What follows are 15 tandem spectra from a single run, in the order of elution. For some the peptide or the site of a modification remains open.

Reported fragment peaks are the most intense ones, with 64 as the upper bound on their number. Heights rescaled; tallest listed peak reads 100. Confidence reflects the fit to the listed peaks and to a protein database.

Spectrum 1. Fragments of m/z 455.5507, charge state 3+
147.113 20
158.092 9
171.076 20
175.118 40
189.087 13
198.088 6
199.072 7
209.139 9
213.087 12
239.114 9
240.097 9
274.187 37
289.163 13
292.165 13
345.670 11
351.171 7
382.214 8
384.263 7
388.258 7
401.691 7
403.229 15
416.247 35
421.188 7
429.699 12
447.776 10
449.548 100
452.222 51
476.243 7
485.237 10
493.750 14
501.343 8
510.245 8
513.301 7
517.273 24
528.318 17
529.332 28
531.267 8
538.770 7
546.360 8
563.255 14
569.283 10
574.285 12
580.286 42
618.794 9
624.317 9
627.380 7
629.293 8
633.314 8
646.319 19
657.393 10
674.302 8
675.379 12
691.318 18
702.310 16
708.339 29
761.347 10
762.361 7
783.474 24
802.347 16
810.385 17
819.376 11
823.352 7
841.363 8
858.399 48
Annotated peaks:
175.118	y_1 +R
274.187	y_2 +V
403.229	y_3 +E
517.273	y_4 +N
646.319	y_5 +E
761.347	y_6 +D
858.399	y_7 +P
429.699	y_7^2+
493.750	y_8^2+ +K
618.794	y_10^2+ +SY
158.092	y_1-17
629.293	y_5-17
841.363	y_7-17
421.188	y_7-17^2+
485.237	y_8-17^2+
198.088	b_2-18
199.072	b_2-17
702.310	b_6-17
351.171	a_3
449.548	precursor-18^3+
Candidate peptides:
- QSYKPDENEVR [near certain]
Formula: C57H89N17O22
Mass error: -4.8 ppm

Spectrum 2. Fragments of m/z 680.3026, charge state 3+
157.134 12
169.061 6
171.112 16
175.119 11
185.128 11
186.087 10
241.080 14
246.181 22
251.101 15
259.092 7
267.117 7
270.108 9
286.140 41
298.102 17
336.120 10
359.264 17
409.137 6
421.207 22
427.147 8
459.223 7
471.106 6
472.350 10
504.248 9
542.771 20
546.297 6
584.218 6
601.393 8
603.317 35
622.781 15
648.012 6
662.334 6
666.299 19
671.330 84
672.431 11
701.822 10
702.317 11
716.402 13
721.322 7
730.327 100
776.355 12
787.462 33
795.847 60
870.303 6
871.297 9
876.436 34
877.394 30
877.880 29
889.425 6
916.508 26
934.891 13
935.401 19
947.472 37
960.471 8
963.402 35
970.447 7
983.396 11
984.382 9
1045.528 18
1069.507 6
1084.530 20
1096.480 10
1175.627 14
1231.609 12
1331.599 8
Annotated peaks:
175.119	y_1 +R
546.297	y_5
603.317	y_6 +G
716.402	y_7 +I
876.436	y_8 +C[+57.0215]
947.472	y_9 +A
1084.530	y_10 +H
542.771	y_10^2+
622.781	y_11^2+ +C[+57.0215]
1331.599	y_12 +S
666.299	y_12^2+
701.822	y_13^2+ +A
730.327	y_14^2+ +G
795.847	y_15^2+ +M
934.891	y_17^2+ +DY
963.402	y_18^2+ +G
171.112	b_2 +LG
286.140	b_3 +D
721.322	y_14-18^2+
336.120	internal-GDY
Candidate peptides:
- LGDYMGASC[+57.0215]HAC[+57.0215]IGGTNVR [near certain]
Formula: C82H131N27O28S3
Mass error: +2.0 ppm

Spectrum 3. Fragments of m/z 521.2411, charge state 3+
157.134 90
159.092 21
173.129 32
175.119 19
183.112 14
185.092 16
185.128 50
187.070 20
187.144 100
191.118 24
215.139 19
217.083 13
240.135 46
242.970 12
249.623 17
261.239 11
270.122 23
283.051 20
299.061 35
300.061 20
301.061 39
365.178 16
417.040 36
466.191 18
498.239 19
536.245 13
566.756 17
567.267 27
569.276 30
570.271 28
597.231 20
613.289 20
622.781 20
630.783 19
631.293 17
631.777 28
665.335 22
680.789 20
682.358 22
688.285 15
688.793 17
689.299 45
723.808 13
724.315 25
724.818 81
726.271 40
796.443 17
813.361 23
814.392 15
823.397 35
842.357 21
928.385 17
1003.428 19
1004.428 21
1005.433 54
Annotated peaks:
365.178	y_2 +W[+31.9898]K
613.289	y_4 +TF
842.357	y_6 +ND
1005.433	y_7 +Y
567.267	y_8^2+ +K
631.777	y_9^2+ +E
689.299	y_10^2+ +D
724.818	y_11^2+ +A
185.128	b_2 +IA
622.781	y_9-18^2+
680.789	y_10-17^2+
157.134	a_2
159.092	imm(W)
Candidate peptides:
- IADEKYNDTFW[+31.9898]K [very likely]
Formula: C71H100N16O24
Mass error: -5.2 ppm

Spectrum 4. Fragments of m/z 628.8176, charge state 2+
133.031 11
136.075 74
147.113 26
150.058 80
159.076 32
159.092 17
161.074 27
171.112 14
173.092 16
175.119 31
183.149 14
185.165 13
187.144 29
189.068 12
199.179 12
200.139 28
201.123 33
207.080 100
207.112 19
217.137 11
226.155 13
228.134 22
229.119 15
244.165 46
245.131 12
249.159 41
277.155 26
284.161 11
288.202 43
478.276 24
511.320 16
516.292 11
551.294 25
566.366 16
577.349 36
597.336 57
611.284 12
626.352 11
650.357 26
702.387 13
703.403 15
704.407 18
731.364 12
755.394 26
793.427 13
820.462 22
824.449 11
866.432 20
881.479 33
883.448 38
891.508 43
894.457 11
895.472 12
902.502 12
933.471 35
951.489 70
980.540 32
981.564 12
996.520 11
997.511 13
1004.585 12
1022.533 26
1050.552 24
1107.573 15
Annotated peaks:
150.058	y_1 +M
207.080	y_2 +G
228.134	b_2 +NL
478.276	b_4 +LH
577.349	b_5 +V
793.427	b_7 +TD
894.457	b_8 +T
951.489	b_9 +G
1050.552	b_10 +V
1107.573	b_11 +G
189.068	y_2-18
933.471	b_9-18
200.139	a_2
Candidate peptides:
- NLLHVTDTGVGM [near certain]
Formula: C53H89N15O18S
Mass error: -1.9 ppm

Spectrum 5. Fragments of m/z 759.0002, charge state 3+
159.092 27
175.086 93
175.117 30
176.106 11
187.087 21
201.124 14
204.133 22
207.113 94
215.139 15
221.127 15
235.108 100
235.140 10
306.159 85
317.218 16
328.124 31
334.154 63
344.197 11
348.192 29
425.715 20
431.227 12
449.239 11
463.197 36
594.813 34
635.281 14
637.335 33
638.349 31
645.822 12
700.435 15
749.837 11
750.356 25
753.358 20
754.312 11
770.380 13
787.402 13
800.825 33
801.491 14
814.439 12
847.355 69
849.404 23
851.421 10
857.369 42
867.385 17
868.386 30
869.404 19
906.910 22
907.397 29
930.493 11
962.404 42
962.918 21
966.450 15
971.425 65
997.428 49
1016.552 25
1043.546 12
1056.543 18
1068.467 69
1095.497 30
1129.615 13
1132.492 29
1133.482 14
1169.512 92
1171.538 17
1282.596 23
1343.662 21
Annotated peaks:
328.124	y_3 +HGD
847.355	y_8
1132.492	y_11 +GID
635.281	y_12^2+ +H
800.825	y_15^2+ +SDE
857.369	y_16^2+ +I
906.910	y_17^2+ +V
971.425	y_18^2+ +E
334.154	b_2 +FW
463.197	b_3 +E
306.159	a_2
159.092	imm(W)
Candidate peptides:
- FWEVISDEHGIDPTGTYHGD [very likely]
Formula: C102H139N25O35
Mass error: -3.4 ppm

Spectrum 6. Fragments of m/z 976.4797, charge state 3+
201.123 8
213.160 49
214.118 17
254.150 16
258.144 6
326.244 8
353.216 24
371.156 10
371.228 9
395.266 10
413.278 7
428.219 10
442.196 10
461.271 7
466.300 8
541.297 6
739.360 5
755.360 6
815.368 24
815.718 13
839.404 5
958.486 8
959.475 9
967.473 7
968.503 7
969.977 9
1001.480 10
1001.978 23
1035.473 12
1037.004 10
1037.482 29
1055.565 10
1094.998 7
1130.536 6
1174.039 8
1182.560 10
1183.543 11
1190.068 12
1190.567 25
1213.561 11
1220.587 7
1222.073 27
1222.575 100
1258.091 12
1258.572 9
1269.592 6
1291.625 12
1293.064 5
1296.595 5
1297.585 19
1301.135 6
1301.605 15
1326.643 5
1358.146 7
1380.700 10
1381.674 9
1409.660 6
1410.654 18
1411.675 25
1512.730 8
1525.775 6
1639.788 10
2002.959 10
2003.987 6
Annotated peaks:
461.271	y_4
739.360	y_6 +YD
1381.674	y_12
1512.730	y_13 +M
2002.959	y_17
1001.978	y_17^2+
1037.482	y_18^2+ +A
1094.998	y_19^2+ +D
1130.536	y_20^2+ +A
1174.039	y_21^2+ +S
1222.575	y_22^2+ +P
1258.091	y_23^2+ +A
1301.605	y_24^2+ +S
1358.146	y_25^2+ +I
213.160	b_2 +VI
326.244	b_3 +I
413.278	b_4 +S
969.977	y_17-64^2+
1190.567	y_22-64^2+
1213.561	y_22-18^2+
1293.064	y_24-17^2+
395.266	b_4-18
466.300	b_5-18
201.123	internal-IS
371.156	internal-PSAD
442.196	internal-PSADA
Candidate peptides:
- VIISAPSADAPM[+15.9949]FVMGVN[+0.9840]QDKYDNSLK [toss-up]
- VIISAPSADAPM[+15.9949]FVMGVNQ[+0.9840]DKYDNSLK [long shot]
- VIISAPSADAPMFVM[+15.9949]GVN[+0.9840]QDKYDNSLK [long shot]
Positional isomers that this scan does not fully resolve.

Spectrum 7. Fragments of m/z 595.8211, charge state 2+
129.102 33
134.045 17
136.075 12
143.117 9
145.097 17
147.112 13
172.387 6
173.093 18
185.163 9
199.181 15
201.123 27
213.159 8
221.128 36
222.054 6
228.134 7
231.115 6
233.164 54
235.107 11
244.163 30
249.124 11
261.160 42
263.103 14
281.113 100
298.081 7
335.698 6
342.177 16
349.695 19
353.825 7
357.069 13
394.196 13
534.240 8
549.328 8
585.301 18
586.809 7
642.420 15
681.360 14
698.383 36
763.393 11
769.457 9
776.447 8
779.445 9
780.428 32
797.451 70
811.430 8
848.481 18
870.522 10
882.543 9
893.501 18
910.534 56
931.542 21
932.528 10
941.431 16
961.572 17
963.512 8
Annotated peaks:
134.045	y_1 +D
281.113	y_2 +F
394.196	y_3 +L
585.301	b_5
698.383	b_6 +L
349.695	b_6^2+
797.451	b_7 +V
910.534	b_8 +L
263.103	y_2-18
681.360	b_6-17
779.445	b_7-18
780.428	b_7-17
893.501	b_8-17
769.457	a_7
882.543	a_8
185.163	internal-LV-28
213.159	internal-LV
228.134	internal-LN
233.164	internal-LF-28
261.160	internal-LF
342.177	internal-LNN
Candidate peptides:
- DKLNNLVLFD [near certain]
Formula: C54H87N13O17
Mass error: -5.6 ppm

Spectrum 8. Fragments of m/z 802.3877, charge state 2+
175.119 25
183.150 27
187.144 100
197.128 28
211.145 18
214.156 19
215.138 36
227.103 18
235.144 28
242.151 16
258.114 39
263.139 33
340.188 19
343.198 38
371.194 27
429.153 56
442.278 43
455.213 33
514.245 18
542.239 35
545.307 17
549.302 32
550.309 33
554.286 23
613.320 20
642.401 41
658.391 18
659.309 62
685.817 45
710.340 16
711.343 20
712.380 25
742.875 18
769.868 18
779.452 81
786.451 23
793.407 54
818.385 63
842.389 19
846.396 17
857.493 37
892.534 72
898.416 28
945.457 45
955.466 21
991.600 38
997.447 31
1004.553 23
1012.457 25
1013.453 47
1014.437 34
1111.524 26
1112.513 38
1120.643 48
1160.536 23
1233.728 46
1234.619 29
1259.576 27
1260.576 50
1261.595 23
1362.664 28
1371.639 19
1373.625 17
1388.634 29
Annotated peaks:
659.309	y_6
263.139	b_2 +YV
846.396	b_7
945.457	b_8 +V
1259.576	b_11 +PC[+57.0215]G
1373.625	b_12 +N
235.144	a_2
Candidate peptides:
- YVEPIEDVPC[+57.0215]GNIV [likely]

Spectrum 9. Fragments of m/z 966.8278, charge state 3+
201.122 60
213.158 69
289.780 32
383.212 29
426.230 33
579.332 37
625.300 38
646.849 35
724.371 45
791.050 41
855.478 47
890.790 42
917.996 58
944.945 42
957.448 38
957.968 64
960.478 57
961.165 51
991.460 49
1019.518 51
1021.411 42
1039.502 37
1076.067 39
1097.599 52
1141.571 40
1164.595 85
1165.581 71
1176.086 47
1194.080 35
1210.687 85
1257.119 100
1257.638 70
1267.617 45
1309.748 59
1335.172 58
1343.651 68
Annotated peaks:
1164.595	y_10
646.849	y_11^2+ +K
1257.119	y_21^2+
1335.172	y_23^2+ +GV
960.478	b_17^2+
1176.086	b_21-17^2+
201.122	a_2
Candidate peptides:
- EVGVYEALKDDSWLKGEFISTVQQR picked at isotope +1 [toss-up]

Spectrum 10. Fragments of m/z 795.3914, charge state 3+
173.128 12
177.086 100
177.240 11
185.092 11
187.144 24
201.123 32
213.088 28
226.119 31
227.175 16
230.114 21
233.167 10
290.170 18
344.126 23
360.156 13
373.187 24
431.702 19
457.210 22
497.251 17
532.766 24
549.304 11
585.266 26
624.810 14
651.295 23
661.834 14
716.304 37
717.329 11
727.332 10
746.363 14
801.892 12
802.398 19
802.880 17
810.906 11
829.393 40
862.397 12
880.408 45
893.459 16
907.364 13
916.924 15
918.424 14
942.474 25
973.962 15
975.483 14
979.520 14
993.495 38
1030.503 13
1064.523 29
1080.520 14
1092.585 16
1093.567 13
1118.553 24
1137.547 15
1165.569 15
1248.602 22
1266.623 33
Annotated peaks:
177.086	y_2 +SA
290.170	y_3 +L
746.363	y_7
1118.553	y_10 +PQF
651.295	b_6
880.408	b_8 +TQ
993.495	b_9 +I
497.251	b_9^2+
1064.523	b_10 +A
532.766	b_10^2+
1165.569	b_11 +T
1266.623	b_12 +T
862.397	b_8-18
431.702	b_8-18^2+
975.483	b_9-18
1248.602	b_12-18
624.810	b_12-18^2+
810.906	b_15-18^2+
916.924	b_17-18^2+
173.128	internal-VT-28
185.092	internal-PD-28
201.123	internal-VT
213.088	internal-PD
226.119	internal-PQ
227.175	internal-IL
230.114	internal-TQ
344.126	internal-PDM
360.156	internal-FPD
373.187	internal-PQF
457.210	internal-PDMI
585.266	internal-PQFPD
716.304	internal-PQFPDM
Candidate peptides:
- GHNGWVTQIATTPQFPDMILSA [very likely]
Formula: C107H162N28O32S
Mass error: -4.5 ppm

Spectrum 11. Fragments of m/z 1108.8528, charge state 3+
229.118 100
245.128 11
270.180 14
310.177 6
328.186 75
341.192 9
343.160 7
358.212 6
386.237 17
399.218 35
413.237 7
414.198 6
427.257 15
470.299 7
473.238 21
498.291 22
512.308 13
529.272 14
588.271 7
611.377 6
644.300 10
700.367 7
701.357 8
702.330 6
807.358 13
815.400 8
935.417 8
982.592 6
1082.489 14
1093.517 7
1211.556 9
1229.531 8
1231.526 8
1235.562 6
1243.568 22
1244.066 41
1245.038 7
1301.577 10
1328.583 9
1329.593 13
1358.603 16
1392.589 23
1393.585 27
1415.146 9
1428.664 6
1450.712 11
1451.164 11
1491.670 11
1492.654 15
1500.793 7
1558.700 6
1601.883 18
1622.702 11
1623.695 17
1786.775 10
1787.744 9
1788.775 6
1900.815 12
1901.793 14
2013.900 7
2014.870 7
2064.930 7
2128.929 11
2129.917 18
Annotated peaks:
341.192	y_3 +HGK
529.272	y_5 +ST
644.300	y_6 +D
807.358	y_7 +Y
935.417	y_8 +Q
1082.489	y_9 +F
1229.531	y_10 +M[+15.9949]
1392.589	y_11 +Y
1491.670	y_12 +V
1622.702	y_13 +M
229.118	b_2 +VE
328.186	b_3 +V
427.257	b_4 +V
498.291	b_5 +A
611.377	b_6 +I
1328.583	y_11-64
1558.700	y_13-64
310.177	b_3-18
470.299	a_5
270.180	internal-VVA
343.160	internal-IND
358.212	internal-PFI
414.198	internal-AIND
473.238	internal-DPFI
700.367	internal-PFIDLN
1329.593	y_11-64 M+1
1393.585	y_11 M+1
1623.695	y_13 M+1
Candidate peptides:
- VEVVAINDPFIDLNYMVYM[+15.9949]FQYDSTHGK [very likely]
Formula: C152H222N34O46S2
Mass error: -4.6 ppm

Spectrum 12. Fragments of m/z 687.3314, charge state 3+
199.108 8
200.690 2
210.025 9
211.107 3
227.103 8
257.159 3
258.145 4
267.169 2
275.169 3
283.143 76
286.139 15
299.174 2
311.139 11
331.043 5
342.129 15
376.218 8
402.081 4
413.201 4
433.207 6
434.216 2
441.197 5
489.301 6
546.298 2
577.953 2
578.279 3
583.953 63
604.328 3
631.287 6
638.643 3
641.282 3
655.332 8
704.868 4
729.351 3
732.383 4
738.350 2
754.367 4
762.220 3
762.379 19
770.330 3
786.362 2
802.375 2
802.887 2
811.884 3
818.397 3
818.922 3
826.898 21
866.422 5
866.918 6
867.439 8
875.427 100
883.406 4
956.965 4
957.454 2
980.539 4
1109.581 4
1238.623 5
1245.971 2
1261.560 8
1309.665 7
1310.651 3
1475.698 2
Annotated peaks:
275.169	y_2 +QK
376.218	y_3 +T
489.301	y_4 +I
754.367	y_6 +QD[+21.9819]
980.539	y_8 +LI
1109.581	y_9 +E
1238.623	y_10 +E
1309.665	y_11 +A
655.332	y_11^2+
704.868	y_12^2+ +V
762.379	y_13^2+ +D
826.898	y_14^2+ +E
875.427	y_15^2+ +P
583.953	y_15^3+
956.965	y_16^2+ +Y
311.139	b_2 +FY
257.159	y_2-18
258.145	y_2-17
818.397	y_14-17^2+
866.422	y_15-18^2+
866.918	y_15-17^2+
283.143	a_2
199.108	internal-PE-28
227.103	internal-PE
286.139	internal-DVA
342.129	internal-PED
441.197	internal-PEDV
Candidate peptides:
- FYPEDVAEELIQDITQK with a sodium ion in place of a proton (+21.982 Da) (unlocalised) [very likely]

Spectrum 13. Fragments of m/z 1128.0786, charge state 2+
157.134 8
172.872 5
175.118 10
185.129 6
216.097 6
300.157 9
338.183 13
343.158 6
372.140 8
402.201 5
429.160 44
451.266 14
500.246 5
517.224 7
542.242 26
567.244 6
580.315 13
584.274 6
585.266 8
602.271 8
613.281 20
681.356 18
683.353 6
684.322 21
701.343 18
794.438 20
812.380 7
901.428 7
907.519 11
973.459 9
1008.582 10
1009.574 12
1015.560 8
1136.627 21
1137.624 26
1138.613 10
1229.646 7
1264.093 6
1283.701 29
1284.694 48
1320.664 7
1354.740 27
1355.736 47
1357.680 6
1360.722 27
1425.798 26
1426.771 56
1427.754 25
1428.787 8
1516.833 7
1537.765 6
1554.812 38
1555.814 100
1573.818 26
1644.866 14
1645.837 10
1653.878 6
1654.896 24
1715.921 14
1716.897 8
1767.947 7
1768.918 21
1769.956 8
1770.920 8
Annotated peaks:
175.118	y_1 +R
338.183	y_2 +Y
451.266	y_3 +I
580.315	y_4 +E
681.356	y_5 +T
794.438	y_6 +L
907.519	y_7 +I
1008.582	y_8 +T
1136.627	y_9 +Q
1283.701	y_10 +F
1354.740	y_11 +A
1425.798	y_12 +A
1554.812	y_13 +E
1653.878	y_14 +V
1767.947	y_15 +N
185.129	b_2 +AL
300.157	b_3 +D
602.271	b_6 +STN
701.343	b_7 +V
901.428	b_9 +EA
1537.765	y_13-17
584.274	b_6-18
684.322	b_7-17
812.380	b_8-18
157.134	a_2
343.158	internal-NVE
402.201	internal-STNV
1137.624	y_9 M+1
Candidate peptides:
- ALDSTNVEAAFQTILTEIYR [near certain]
Formula: C100H159N25O34
Mass error: -2.4 ppm

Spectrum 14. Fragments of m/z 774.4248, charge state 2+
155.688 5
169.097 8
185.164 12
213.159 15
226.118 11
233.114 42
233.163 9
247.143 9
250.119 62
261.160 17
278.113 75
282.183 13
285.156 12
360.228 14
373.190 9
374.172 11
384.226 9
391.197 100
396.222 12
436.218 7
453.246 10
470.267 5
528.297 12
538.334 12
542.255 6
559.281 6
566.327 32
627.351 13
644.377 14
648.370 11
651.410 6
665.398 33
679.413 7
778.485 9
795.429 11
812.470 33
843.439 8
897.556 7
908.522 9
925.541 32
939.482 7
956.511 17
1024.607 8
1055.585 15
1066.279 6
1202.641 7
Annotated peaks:
233.114	y_2 +VD
278.113	b_2 +NY
391.197	b_3 +L
559.281	b_5 +PA
843.439	b_8 +ING
956.511	b_9 +I
1055.585	b_10 +V
1202.641	b_11 +F
373.190	b_3-18
374.172	b_3-17
542.255	b_5-17
939.482	b_9-17
250.119	a_2
169.097	internal-PA
185.164	internal-IV-28
213.159	internal-IV
233.163	internal-FL-28
247.143	internal-VF
261.160	internal-FL
282.183	internal-LPA
285.156	internal-ING
360.228	internal-IVF
384.226	internal-NGIV
396.222	internal-PAIN
453.246	internal-PAING
566.327	internal-PAINGI
Candidate peptides:
- NYLPAINGIVFLVD [near certain]
Formula: C74H114N16O20
Mass error: -2.9 ppm

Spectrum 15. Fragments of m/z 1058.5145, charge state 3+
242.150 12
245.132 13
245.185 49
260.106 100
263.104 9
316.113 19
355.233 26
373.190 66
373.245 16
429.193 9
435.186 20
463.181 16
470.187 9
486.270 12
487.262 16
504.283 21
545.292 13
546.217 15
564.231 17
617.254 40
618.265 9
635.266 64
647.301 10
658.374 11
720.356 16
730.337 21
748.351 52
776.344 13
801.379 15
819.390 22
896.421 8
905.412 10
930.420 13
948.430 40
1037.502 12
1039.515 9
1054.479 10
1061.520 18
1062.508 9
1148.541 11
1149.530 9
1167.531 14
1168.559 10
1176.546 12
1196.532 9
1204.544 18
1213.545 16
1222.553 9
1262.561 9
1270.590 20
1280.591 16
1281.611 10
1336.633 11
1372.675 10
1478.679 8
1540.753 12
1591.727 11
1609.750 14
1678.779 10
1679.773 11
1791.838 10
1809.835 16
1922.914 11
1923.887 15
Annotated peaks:
245.185	y_2 +LL
373.245	y_3 +Q
504.283	y_4 +M
435.186	b_4
564.231	b_5 +E
635.266	b_6 +A
748.351	b_7 +I
819.390	b_8 +A
948.430	b_9 +E
1061.520	b_10 +L
1176.546	b_11 +D
1222.553	b_22^2+
355.233	y_3-18
486.270	y_4-18
487.262	y_4-17
546.217	b_5-18
617.254	b_6-18
730.337	b_7-18
801.379	b_8-18
930.420	b_9-18
1372.675	b_13-18
1213.545	b_22-18^2+
1270.590	b_23-17^2+
720.356	a_7
1148.541	a_11
242.150	internal-QL
245.132	internal-IM
260.106	internal-MQ
263.104	internal-FD
316.113	internal-DEA
373.190	internal-IMQ
463.181	internal-AFDE
Candidate peptides:
- TAFDEAIAELDTLNEESYKDSTLIMQLL [very likely]
Formula: C139H221N31O51S
Mass error: -4.9 ppm

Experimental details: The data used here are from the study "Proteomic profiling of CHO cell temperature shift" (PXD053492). Taxonomy: Cricetulus griseus. The study asks how lowering culture temperature changes the proteome of a monoclonal antibody-producing CHO-K1 cell line. Shake-flask cultures were grown at 37 °C, and after 48 h some flasks were shifted to 31 °C while the others stayed at 37 °C. Cells were sampled for label-free LC-MS/MS proteomics. Peptides were produced with trypsin as the protease. Setup: Orbitrap Eclipse, HCD.